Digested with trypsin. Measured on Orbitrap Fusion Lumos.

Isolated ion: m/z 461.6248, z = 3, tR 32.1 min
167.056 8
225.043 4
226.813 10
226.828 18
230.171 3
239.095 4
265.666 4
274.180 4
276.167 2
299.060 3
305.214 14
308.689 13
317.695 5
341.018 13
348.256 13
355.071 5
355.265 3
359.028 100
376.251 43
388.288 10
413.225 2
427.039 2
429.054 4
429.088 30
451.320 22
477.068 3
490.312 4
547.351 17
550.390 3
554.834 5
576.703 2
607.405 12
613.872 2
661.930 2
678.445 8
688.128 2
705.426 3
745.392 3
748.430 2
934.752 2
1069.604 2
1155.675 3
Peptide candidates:
1. NK[TMTpro]SAAGVK[TMTpro] (prob. 99%)
Modified residues: a TMTpro tag on K2 and a TMTpro tag on K8; Monoisotopic mass: 1381.8538 Da; Precursor mass error: -0.9 ppm; Matched intensity: 25%; Cleavages seen: 6 of 7; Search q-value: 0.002; Protein: Peptidyl-prolyl cis-trans isomerase (fkpA, Q6MK44); Neutral mass: 1381.853 Da; Order not shown by the fragments: N1-K2
Fragment assignments: 451.32 is y1 | 547.35 is b2 | 305.21 is whole tag | 308.69 is b3-H2O^2+ | 607.41 is y3 | 678.45 is y4 | 317.70 is b3^2+ | 274.18 is b2^2+ | 265.67 is b2-NH3^2+ | 550.39 is y2 | 705.43 is b4